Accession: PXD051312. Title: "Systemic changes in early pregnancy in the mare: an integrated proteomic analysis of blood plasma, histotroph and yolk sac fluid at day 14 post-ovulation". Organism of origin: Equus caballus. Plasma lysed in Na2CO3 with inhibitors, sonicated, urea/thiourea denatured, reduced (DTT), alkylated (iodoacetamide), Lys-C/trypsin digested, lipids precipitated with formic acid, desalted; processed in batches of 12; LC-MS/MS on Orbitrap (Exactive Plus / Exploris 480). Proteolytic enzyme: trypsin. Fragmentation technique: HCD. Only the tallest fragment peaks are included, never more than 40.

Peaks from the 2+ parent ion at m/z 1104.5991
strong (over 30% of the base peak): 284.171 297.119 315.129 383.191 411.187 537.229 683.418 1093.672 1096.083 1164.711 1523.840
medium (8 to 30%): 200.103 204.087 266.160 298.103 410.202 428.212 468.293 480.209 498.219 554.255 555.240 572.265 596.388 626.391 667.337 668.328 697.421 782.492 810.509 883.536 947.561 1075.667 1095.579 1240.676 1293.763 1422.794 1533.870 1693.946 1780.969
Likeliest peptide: QADLSGITEEAPLTVSKALHK
Probability: 0.99
Modified residues: none | Theoretical neutral mass: 2207.1798 Da | Matched intensity: 78%
Fragment ions: y2+ = 284.171 | y4+ = 468.293 | y5+ = 596.388 | y6+ = 683.418 | y7+ = 782.492 | y8+ = 883.536 | y10+ = 1093.672 | y11+ = 1164.711 | y13+ = 1422.794 | y14+ = 1523.840 | y16+ = 1693.946 | y17+ = 1780.969 | b2+ = 200.103 | b3+ = 315.129 | b4+ = 428.212 | b6+ = 572.265 | y2-H2O+ = 266.160 | y10-H2O+ = 1075.667 | b3-H2O+ = 297.119 | b3-NH3+ = 298.103 | b4-H2O+ = 410.202 | b4-NH3+ = 411.187 | b5-NH3+ = 498.219 | b6-H2O+ = 554.255 | b6-NH3+ = 555.240 | b7-H2O+ = 667.337 | b7-NH3+ = 668.328 | precursor-NH3++ = 1096.083 | int. PLTVSK = 626.391